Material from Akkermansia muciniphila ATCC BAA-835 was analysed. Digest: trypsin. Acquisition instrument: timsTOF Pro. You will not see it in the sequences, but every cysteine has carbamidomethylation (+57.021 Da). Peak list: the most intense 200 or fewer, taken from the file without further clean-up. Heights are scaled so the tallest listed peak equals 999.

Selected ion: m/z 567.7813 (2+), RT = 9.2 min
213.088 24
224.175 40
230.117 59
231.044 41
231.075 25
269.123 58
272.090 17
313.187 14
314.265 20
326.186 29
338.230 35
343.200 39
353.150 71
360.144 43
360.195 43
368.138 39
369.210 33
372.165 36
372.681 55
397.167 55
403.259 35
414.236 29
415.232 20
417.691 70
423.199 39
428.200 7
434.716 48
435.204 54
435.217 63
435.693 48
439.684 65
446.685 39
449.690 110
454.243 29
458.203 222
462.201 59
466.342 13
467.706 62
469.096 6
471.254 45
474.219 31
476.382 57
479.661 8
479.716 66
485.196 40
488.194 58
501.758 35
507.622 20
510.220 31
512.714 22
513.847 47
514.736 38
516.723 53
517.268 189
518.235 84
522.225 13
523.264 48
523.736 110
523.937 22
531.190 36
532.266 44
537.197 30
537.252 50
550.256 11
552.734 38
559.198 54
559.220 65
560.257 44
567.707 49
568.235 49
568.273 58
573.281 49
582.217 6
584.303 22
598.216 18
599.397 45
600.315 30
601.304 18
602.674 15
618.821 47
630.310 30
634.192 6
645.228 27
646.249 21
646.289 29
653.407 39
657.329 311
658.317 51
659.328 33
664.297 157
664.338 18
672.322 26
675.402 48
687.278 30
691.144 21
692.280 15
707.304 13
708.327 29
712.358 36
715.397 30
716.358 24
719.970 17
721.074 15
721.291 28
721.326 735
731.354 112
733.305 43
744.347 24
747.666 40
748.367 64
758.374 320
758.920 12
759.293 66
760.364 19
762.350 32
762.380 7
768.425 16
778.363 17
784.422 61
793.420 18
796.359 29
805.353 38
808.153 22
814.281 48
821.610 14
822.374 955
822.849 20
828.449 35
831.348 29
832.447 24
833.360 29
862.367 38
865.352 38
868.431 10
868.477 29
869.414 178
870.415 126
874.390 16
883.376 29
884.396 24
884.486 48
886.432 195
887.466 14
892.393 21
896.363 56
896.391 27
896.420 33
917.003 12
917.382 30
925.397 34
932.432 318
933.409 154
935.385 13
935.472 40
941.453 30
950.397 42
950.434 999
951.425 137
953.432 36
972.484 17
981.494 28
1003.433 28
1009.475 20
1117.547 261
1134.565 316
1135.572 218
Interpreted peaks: 313.187 is b3 | 414.236 is b4 | 471.254 is b5 | 517.268 is y4 | 523.264 is y9-H2O(2+) | 532.266 is y9(2+) | 646.289 is y5-H2O | 657.329 is y6-CH4SO | 664.297 is y5 | 721.326 is y6 | 733.305 is b7 | 758.374 is y7-CH4SO | 805.353 is y7-NH3 | 822.374 is y7 | 886.432 is y8-CH4SO | 932.432 is y8-H2O | 933.409 is y8-NH3 | 950.434 is y8
Putative IDs:
  AIQTGM(+15.99)DNLR (confidence 0.99)
Mods: oxidation on M6; Molecular formula: C45H79N15O17S; Monoisotopic mass: 1133.5499 Da; Mass error: -1.6 ppm; Bonds covered: 7 of 9; Protein: Glutamine synthetase catalytic region (Amuc_1258, B2URJ8); Measured neutral mass: 1133.548 Da; Residues the ladder does not order: N8-R10